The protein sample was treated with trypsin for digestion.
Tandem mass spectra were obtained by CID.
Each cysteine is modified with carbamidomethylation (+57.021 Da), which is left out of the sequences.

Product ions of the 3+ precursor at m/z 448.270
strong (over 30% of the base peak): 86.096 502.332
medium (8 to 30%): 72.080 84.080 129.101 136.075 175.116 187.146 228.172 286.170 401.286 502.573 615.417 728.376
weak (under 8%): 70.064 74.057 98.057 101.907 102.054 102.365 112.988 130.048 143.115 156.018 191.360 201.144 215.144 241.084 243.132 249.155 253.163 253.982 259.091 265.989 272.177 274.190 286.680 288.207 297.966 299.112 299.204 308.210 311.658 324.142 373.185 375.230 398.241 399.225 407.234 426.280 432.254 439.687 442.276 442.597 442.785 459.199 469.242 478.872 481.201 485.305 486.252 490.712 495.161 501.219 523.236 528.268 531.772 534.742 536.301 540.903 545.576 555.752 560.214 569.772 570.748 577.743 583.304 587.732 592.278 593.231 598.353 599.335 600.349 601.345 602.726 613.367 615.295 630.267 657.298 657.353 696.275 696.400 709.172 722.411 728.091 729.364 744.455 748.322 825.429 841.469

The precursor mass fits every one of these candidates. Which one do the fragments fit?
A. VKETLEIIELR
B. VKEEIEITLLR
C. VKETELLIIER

Answer: B (VKEEIEITLLR). The b and y ion matches total 5 for A, 13 for B and 3 for C.

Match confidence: almost certain, 99%
Fragment ions:
175.116: y1
288.207: y2
401.286: y3
201.144: y3++
502.332: y4
615.417: y5
308.210: y5++
744.455: y6
228.172: b2
486.252: b4
599.335: b5
728.376: b6
841.469: b7
485.305: y4-NH3
299.204: y5-H2O++
613.367: y10-H2O++
442.597: precursor-NH3+++
243.132: int(EI)
259.091: int(EE)
501.219: int(EEIE)
72.080: V immonium
84.080: K-NH3 immonium
86.096: L/I immonium
102.054: E immonium